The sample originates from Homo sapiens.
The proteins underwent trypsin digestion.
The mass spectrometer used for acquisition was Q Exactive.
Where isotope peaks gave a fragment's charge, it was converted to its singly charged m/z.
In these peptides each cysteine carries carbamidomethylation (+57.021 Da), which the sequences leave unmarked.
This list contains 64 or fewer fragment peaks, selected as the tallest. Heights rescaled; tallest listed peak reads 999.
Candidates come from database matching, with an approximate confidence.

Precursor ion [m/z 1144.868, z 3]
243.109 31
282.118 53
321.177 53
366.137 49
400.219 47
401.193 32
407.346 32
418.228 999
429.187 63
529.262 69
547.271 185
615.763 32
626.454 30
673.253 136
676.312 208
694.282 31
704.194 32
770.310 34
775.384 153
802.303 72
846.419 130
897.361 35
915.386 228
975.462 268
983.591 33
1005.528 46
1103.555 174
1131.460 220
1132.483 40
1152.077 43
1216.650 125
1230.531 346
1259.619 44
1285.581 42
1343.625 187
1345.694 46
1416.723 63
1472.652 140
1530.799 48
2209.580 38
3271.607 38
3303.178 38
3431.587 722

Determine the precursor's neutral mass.
3431.582 Da, calculated as (m/z − 1.00728) × 3.

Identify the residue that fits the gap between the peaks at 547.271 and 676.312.
The peaks are 129.041 apart, matching glutamate (E) with residue mass 129.043.

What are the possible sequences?
1. HSGFEDELSEVLENQSSQAELKEAVEEPSSK: almost certain

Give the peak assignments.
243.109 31 NQ internal
282.118 53 b3
321.177 53 y3
366.137 49 n/a
400.219 47 y4-H2O
401.193 32 a4
407.346 32 n/a
418.228 999 y4
429.187 63 b4
529.262 69 y5-H2O
547.271 185 y5
615.763 32 b11²⁺
626.454 30 n/a
673.253 136 b6
676.312 208 y6
694.282 31 n/a
704.194 32 n/a
770.310 34 n/a
775.384 153 y7
802.303 72 b7
846.419 130 y8
897.361 35 b8-H2O
915.386 228 b8
975.462 268 y9
983.591 33 n/a
1005.528 46 n/a
1103.555 174 y10
1131.460 220 b10
1132.483 40 n/a
1152.077 43 n/a
1216.650 125 y11
1230.531 346 b11
1259.619 44 y23²⁺
1285.581 42 b23-NH3²⁺
1343.625 187 b12
1345.694 46 y12
1416.723 63 y13
1472.652 140 b13
1530.799 48 n/a
2209.580 38 n/a
3271.607 38 n/a
3303.178 38 n/a
3431.587 722 n/a

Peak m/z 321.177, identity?
The ion y3 accounts for m/z 321.177: the last 3 residues (SSK), charge 1+.

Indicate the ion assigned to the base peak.
The m/z 418.228 peak is y4, meaning the last 4 residues (PSSK), charge 1+.